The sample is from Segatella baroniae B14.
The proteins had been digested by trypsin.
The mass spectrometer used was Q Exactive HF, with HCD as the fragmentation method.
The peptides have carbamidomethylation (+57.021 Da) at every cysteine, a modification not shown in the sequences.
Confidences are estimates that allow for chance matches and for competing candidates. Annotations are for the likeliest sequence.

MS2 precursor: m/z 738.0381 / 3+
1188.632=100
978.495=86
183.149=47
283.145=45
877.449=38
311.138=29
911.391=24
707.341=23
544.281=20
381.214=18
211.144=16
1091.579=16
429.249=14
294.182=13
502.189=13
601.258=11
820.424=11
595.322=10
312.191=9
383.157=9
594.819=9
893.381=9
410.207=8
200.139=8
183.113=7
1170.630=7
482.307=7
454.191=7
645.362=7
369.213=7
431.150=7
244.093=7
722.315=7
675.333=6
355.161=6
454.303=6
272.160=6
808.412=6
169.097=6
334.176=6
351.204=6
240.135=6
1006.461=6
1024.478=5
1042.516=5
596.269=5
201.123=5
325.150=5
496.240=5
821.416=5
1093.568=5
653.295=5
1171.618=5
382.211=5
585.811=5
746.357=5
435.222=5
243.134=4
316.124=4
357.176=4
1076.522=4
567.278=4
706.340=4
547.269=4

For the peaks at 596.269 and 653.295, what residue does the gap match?
The separation is 57.026, consistent with glycine (G) at residue mass 57.021.

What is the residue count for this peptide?
Residue count: 20.

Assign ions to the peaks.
{"y2": 294.18, "y3": 381.21, "y4": 544.28, "y5": 707.34, "y6": 820.42, "y7": 877.45, "y8": 978.50, "y9": 1091.58, "y10": 1188.63, "y10^2+": 594.82, "b2": 311.14, "b3": 410.21, "b5": 596.27, "b6": 653.30, "b9": 911.39, "b10": 1024.48, "y10-18": 1170.63, "y10-18^2+": 585.81, "b7-18": 722.32, "b9-18": 893.38, "b10-18": 1006.46, "a2": 283.15, "a3": 382.21, "LP-28 internal": 183.15, "LP internal": 211.14, "ADG internal": 244.09, "ITG internal": 272.16, "PIT internal": 312.19, "GSNG internal": 316.12, "YVA internal": 334.18, "PITG internal": 369.21, "TGLY internal": 435.22, "PITGLY internal": 645.36, "y10^2+ 13C": 595.32}

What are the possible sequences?
* FYVADGSNGLPITGLYYSFK (confidence 0.99)

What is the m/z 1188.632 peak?
The peak at m/z 1188.632 belongs to y10, i.e. the last 10 residues (PITGLYYSFK), charge 1+.

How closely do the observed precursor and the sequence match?
The calculated m/z is 738.0369, so the error is +1.6 ppm.